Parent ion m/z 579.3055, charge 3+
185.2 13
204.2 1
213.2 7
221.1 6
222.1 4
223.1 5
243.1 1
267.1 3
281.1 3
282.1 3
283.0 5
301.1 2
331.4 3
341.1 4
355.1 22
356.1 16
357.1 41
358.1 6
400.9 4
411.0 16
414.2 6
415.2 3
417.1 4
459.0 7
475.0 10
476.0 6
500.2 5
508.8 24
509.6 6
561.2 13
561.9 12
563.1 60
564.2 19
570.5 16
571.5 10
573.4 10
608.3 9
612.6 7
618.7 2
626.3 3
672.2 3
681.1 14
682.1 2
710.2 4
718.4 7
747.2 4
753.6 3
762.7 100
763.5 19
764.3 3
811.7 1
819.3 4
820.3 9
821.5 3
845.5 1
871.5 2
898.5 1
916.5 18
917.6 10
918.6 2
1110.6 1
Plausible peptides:
- VIYHLH(cam)PTFANPNR: good
Modifications: carbamidomethylation on H6
Chemical formula: C80H118N24O20
Calculated monoisotopic mass: 1734.8954 Da
Error: -0.4 ppm
Bond coverage: 7 of 13
Source protein: Transcription initiation factor TFIID subunit 14 (TAF14, P35189)
Protein positions: 54-67
Protein's organism: Saccharomyces cerevisiae
Fragment matches:
185.2 13 a2
204.2 1 unassigned
213.2 7 b2
221.1 6 unassigned
222.1 4 unassigned
223.1 5 unassigned
243.1 1 unassigned
267.1 3 unassigned
281.1 3 unassigned
282.1 3 unassigned
283.0 5 unassigned
301.1 2 unassigned
331.4 3 unassigned
341.1 4 unassigned
355.1 22 unassigned
356.1 16 unassigned
357.1 41 unassigned
358.1 6 unassigned
400.9 4 unassigned
411.0 16 b6++
414.2 6 unassigned
415.2 3 unassigned
417.1 4 unassigned
459.0 7 y8++
475.0 10 unassigned
476.0 6 unassigned
500.2 5 y4
508.8 24 y12+++
509.6 6 unassigned
561.2 13 unassigned
561.9 12 unassigned
563.1 60 unassigned
564.2 19 unassigned
570.5 16 unassigned
571.5 10 unassigned
573.4 10 prec-H2O+++
608.3 9 b5-H2O
612.6 7 y10++
618.7 2 unassigned
626.3 3 b5
672.2 3 unassigned
681.1 14 y11++
682.1 2 unassigned
710.2 4 unassigned
718.4 7 y6
747.2 4 unassigned
753.6 3 unassigned
762.7 100 y12++
763.5 19 unassigned
764.3 3 unassigned
811.7 1 unassigned
819.3 4 unassigned
820.3 9 b6
821.5 3 b6 isotope
845.5 1 unassigned
871.5 2 unassigned
898.5 1 unassigned
916.5 18 y8
917.6 10 unassigned
918.6 2 unassigned
1110.6 1 y9

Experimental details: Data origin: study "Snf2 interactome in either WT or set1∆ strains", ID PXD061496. The sample was obtained from Saccharomyces cerevisiae. Experimental condition: material: Snf2-GFP affinity purification; extract: GFP nanobody pull-down, in-gel trypsin digest. Protease used: trypsin. Data acquired on Orbitrap Fusion. Fragment m/z values are accurate only to about 0.5.